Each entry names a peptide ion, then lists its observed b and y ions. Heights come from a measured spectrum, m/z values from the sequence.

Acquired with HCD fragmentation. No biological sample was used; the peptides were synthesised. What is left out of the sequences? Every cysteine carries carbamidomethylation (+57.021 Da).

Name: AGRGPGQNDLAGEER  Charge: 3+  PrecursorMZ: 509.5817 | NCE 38
129.066 44 b2
171.598 2 b4++
175.119 234 y1
220.124 11 b5++
245.616 2 y4++
248.635 30 b6++
281.135 7 y5++
285.167 101 b3
304.162 425 y2
312.664 49 b7++
337.677 3 y6++
342.188 86 b4
369.686 57 b8++
427.199 191 b9++
433.204 43 y3
439.241 33 b5
483.741 8 b10++
490.226 641 y4
496.263 203 b6
561.263 999 y5
593.278 8 y11++
624.321 227 b7
674.347 266 y6
699.840 4 y13++
728.350 9 y14++
738.364 46 b8
789.374 85 y7
853.391 285 b9
903.417 52 y8
966.475 9 b10
1088.497 2 y10

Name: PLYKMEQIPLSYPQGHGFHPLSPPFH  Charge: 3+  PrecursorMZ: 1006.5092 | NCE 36
156.077 616 y1
211.144 636 b2
303.145 111 y2
374.207 164 b3
400.198 259 y3
497.251 999 y4
502.302 113 b4
584.283 150 y5
633.343 90 b5
665.328 24 y12++
762.385 160 b6
777.884 52 y14++
794.420 197 y7
890.444 110 b7
1003.528 109 b8
1008.000 22 y18++
1078.547 30 y9
1135.568 65 y10
1272.627 31 y11
1554.760 33 y14

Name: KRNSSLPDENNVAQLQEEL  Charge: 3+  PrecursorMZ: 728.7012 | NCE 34
132.102 933 y1
261.145 112 y2
343.701 70 b6++
449.741 120 b8++
571.283 140 b10++
628.305 999 b11++
677.839 639 b12++
686.394 531 b6
713.358 622 b13++
777.387 824 b14++
833.929 261 b15++
897.958 116 b16++
898.474 447 b8
962.480 139 b17++

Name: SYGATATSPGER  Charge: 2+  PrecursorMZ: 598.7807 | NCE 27
175.119 33 y1
251.103 407 b2
304.162 5 y2
308.124 599 b3
379.161 241 b4
409.704 51 y8++
458.236 313 y4
473.733 34 y10++
480.209 113 b5
545.268 379 y5
551.246 61 b6
555.265 45 y11++
646.315 798 y6
652.294 30 b7
717.353 714 y7
739.326 12 b8
818.400 999 y8
889.437 162 y9
946.459 993 y10

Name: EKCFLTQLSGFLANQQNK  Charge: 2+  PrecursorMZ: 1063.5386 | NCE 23
147.113 56 y1
261.156 177 y2
389.214 146 y3
418.175 135 b3
517.273 115 y4
565.244 119 b4
631.316 286 y5
678.328 237 b5
702.353 413 y6
779.376 134 b6
815.437 333 y7
907.434 222 b7
934.970 187 y16++
962.505 143 y8
990.486 179 b17++
999.017 152 y17++
1019.527 648 y9
1020.518 680 b8
1106.559 999 y10
1107.550 671 b9
1164.572 89 b10
1219.643 462 y11
1311.640 170 b11
1347.702 289 y12
1424.724 203 b12
1448.749 531 y13
1495.761 241 b13
1561.833 175 y14
1609.804 105 b14
1708.902 119 y15
1737.863 85 b15
1865.921 62 b16
1868.932 96 y16

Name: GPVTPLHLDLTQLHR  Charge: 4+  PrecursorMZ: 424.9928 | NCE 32
155.081 514 b2
156.593 49 y2++
175.119 364 y1
213.135 44 y3++
254.150 60 b3
312.178 340 y2
327.688 61 y5++
351.700 9 b7++
355.198 30 b4
378.212 77 y9+++
384.230 43 y6++
415.907 9 y10+++
425.262 510 y3
441.743 47 y7++
448.258 171 y11+++
465.756 22 b9++
481.940 64 y12+++
498.285 78 y8++
508.284 948 b14+++
553.320 342 y4
566.815 563 y9++
572.822 11 b11++
623.357 999 y10++
654.368 227 y5
671.883 324 y11++
702.393 9 b7
722.407 80 y12++
767.452 131 y6
882.479 283 y7
995.563 229 y8
1132.622 61 y9
1245.706 13 y10

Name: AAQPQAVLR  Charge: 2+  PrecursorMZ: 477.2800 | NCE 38
143.081 7 b2
175.119 621 y1
288.203 999 y2
666.357 792 b7
779.441 106 b8